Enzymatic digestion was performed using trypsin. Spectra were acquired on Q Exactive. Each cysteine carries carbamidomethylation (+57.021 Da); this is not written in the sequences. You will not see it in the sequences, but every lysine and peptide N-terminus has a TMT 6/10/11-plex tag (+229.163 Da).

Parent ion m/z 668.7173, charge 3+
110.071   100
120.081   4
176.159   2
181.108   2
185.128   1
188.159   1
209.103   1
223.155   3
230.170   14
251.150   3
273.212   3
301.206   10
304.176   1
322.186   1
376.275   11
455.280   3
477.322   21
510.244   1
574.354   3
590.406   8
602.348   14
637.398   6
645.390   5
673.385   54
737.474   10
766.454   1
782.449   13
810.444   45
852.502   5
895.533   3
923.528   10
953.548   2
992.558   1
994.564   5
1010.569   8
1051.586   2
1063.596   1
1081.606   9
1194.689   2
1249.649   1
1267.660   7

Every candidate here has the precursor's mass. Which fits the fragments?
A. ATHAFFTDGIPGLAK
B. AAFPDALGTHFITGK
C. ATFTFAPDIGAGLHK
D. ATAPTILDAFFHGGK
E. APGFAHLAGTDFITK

Option E: APGFAHLAGTDFITK.

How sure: almost certain
Peak annotations:
- 110.071: immonium H
- 673.385: b5+
- 810.444: b6+
- 477.322: y2+
- 230.170: whole tag
- 602.348: b4+
- 782.449: a6+
- 376.275: y1+
- 301.206: b1+
- 737.474: y4+
- 923.528: b7+
- 1081.606: y8+
- 1010.569: y7+
- 590.406: y3+
- 1267.660: b11+
- 994.564: b8+
- 645.390: a5+
- 852.502: y5+
- 120.081: immonium F
- 574.354: a4+
- 895.533: a7+
- 273.212: a1+
- 223.155: int HL-CO
- 251.150: int HL
- 455.280: b3+
- 953.548: y6+
- 1051.586: b9+
- 1194.689: y9+
- 181.108: int AH-CO
- 1249.649: b11-H2O+
- 510.244: int PGFAH
- 1063.596: y8-H2O+
- 322.186: int AHL
- 185.128: int LA
- 209.103: int AH
- 992.558: y7-H2O+